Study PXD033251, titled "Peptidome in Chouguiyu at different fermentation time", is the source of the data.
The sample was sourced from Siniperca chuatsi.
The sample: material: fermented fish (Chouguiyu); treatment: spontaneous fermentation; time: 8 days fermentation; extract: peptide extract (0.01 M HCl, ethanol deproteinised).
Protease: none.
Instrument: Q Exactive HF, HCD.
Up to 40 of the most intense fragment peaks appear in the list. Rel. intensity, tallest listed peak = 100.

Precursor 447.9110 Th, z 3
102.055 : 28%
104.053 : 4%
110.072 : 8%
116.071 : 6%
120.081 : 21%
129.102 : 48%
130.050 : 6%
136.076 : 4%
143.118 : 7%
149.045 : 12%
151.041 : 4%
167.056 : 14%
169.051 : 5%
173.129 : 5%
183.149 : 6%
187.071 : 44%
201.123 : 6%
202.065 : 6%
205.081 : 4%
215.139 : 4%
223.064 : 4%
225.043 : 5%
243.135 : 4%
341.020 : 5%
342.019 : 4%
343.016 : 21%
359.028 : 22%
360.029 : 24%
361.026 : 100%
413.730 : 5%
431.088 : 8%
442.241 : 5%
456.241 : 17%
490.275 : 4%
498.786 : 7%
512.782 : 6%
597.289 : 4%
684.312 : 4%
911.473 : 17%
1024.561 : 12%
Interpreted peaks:
m/z 187.071: y2-H2O
m/z 102.055: Imm-E
m/z 120.081: Imm-F
m/z 456.241: b8++
m/z 911.473: b8
m/z 1024.561: b9
m/z 110.072: Imm-H
m/z 512.782: b9++
m/z 205.081: y2
Ranking:
1. KVIHDNFGIIEG [probable, 90%]
PTMs: none | Calculated monoisotopic mass: 1340.7089 Da | Bonds covered: 3 of 11 | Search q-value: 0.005 | Source protein: Glyceraldehyde-3-phosphate dehydrogenase (D7RF66) | Residues whose order the peaks leave open: K1-G8, E11-G12